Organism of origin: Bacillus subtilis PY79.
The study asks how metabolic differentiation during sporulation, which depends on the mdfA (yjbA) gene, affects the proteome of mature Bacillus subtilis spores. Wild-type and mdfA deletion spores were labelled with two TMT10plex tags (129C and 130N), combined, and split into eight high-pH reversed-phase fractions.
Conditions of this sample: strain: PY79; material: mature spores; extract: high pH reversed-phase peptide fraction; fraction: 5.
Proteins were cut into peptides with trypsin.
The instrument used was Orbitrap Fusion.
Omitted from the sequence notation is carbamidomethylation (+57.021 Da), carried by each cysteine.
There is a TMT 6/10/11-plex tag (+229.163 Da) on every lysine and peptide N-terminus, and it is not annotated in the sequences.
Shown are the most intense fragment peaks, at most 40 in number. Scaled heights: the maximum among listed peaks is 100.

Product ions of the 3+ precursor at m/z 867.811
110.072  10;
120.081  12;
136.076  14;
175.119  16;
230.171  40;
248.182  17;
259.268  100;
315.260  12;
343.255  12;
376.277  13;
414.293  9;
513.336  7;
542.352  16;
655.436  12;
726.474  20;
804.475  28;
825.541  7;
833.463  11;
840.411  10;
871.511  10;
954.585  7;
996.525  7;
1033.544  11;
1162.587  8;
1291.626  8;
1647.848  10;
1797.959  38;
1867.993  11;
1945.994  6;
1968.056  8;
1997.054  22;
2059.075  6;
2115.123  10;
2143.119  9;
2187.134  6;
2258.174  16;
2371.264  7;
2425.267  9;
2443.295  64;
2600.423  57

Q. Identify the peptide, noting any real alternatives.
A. LAQLAVESIREEGGDAQFIAVR [0.99]

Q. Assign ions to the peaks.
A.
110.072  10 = unassigned;
120.081  12 = imm(F);
136.076  14 = unassigned;
175.119  16 = y1;
230.171  40 = intact tag;
248.182  17 = unassigned;
259.268  100 = unassigned;
315.260  12 = a1;
343.255  12 = b1;
376.277  13 = unassigned;
414.293  9 = b2;
513.336  7 = unassigned;
542.352  16 = b3;
655.436  12 = b4;
726.474  20 = b5;
804.475  28 = y7;
825.541  7 = b6;
833.463  11 = b14-NH3²⁺;
840.411  10 = unassigned;
871.511  10 = unassigned;
954.585  7 = b7;
996.525  7 = unassigned;
1033.544  11 = y10;
1162.587  8 = y11;
1291.626  8 = y12;
1647.848  10 = y15;
1797.959  38 = b15;
1867.993  11 = unassigned;
1945.994  6 = unassigned;
1968.056  8 = unassigned;
1997.054  22 = b17;
2059.075  6 = unassigned;
2115.123  10 = unassigned;
2143.119  9 = unassigned;
2187.134  6 = unassigned;
2258.174  16 = unassigned;
2371.264  7 = unassigned;
2425.267  9 = unassigned;
2443.295  64 = unassigned;
2600.423  57 = unassigned